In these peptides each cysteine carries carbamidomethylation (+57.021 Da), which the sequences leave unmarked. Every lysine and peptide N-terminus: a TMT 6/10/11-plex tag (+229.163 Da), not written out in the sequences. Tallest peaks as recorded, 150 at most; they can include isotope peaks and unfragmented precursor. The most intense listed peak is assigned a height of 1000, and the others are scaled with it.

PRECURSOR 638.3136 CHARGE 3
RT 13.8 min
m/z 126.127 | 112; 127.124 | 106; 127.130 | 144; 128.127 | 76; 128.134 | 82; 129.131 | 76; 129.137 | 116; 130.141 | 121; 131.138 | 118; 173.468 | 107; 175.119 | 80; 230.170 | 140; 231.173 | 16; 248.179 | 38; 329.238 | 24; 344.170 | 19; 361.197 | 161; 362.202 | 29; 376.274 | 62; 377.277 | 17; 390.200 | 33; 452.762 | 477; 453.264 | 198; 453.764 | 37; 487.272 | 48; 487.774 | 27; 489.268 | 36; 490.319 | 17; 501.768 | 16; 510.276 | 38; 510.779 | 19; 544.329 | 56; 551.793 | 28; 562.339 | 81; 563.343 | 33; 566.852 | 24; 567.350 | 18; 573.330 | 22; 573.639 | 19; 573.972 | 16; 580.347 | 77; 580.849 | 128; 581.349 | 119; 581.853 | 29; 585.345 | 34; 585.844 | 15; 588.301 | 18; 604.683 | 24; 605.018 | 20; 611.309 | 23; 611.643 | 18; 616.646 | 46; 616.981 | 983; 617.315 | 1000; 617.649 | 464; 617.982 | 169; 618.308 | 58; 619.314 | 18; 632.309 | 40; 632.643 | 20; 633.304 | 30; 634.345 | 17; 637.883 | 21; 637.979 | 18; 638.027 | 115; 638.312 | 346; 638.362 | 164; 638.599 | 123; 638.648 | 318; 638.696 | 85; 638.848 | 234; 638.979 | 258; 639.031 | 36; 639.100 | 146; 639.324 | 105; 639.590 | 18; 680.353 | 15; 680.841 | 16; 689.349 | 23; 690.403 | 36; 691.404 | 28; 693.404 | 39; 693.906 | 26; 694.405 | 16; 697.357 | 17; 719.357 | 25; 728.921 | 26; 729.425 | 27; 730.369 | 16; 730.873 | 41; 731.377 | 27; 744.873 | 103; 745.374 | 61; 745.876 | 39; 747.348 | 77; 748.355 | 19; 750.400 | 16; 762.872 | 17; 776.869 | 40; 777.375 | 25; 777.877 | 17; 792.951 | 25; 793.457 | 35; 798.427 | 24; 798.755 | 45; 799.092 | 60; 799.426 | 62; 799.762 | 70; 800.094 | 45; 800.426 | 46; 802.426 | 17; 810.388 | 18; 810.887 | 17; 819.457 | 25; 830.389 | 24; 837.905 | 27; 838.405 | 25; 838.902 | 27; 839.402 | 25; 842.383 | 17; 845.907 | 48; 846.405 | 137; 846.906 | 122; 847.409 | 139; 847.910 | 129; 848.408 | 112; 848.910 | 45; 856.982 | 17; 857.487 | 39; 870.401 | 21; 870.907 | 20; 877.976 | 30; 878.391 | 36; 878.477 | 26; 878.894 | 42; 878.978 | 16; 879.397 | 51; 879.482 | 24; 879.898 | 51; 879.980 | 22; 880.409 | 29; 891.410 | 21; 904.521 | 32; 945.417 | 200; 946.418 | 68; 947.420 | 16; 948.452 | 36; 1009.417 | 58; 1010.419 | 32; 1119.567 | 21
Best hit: CVEEM[Oxidation]N[Deamidated]GKEWR
Assignment confidence: secure
Formula: C75[13C]8H131N19[15N]2O26S2
Calculated mass: 1911.9225 Da
Error: -1.8 ppm
Source protein: Polyadenylate-binding protein (CTHT_0042990, G0SAP2)
Organism: Chaetomium thermophilum
Observed mass: 1911.919 Da
Residues whose order the peaks leave open: G7-E9
What each peak is:
- 126.127: reporter ion
- 127.124: reporter ion
- 127.130: reporter ion
- 128.127: reporter ion
- 128.134: reporter ion
- 129.131: reporter ion
- 129.137: reporter ion
- 130.141: reporter ion
- 131.138: reporter ion
- 175.119: y1
- 230.170: whole tag
- 231.173: whole tag M+1
- 344.170: y2-NH3
- 361.197: y2
- 362.202: y2 M+1
- 390.200: b1
- 452.762: y5 2+
- 453.264: y5 2+ M+1
- 453.764: y5 2+ M+2
- 489.268: b2
- 501.768: y6-NH3 2+
- 510.276: y6 2+
- 510.779: y6 2+ M+1
- 544.329: int GKE
- 616.981: prec-CH4SO 3+
- 617.315: prec-CH4SO 3+ M+1
- 617.649: prec-CH4SO 3+ M+2
- 617.982: prec-CH4SO 3+ M+3
- 618.308: b3
- 619.314: b3 M+1
- 632.309: prec-H2O 3+
- 632.643: prec-H2O 3+ M+1
- 638.312: prec 3+
- 638.648: prec 3+ M+1
- 638.979: prec 3+ M+2
- 719.357: a4
- 747.348: b4
- 748.355: b4 M+1
- 776.869: b9 2+
- 777.375: b9 2+ M+1
- 777.877: b9 2+ M+2
- 830.389: b5-CH4SO
- 904.521: y5
- 945.417: b6-CH4SO
- 946.418: b6-CH4SO M+1
- 947.420: b6-CH4SO M+2
- 1009.417: b6
- 1010.419: b6 M+1

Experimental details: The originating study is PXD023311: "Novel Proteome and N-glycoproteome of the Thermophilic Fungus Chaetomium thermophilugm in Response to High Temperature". Biological source: Thermochaetoides thermophila. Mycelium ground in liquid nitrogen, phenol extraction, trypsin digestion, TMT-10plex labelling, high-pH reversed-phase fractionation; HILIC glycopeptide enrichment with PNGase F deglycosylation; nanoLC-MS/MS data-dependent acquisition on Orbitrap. Conditions of this sample: strain: CGMCC 3.17990; material: mycelium; medium: CCM medium; time: 3 days growth; temperature: 30, 50 and 55 °C mixed in one TMT set; fraction: 4. The protease used was trypsin. Spectra were acquired by HCD fragmentation; the instrument was Q Exactive Plus.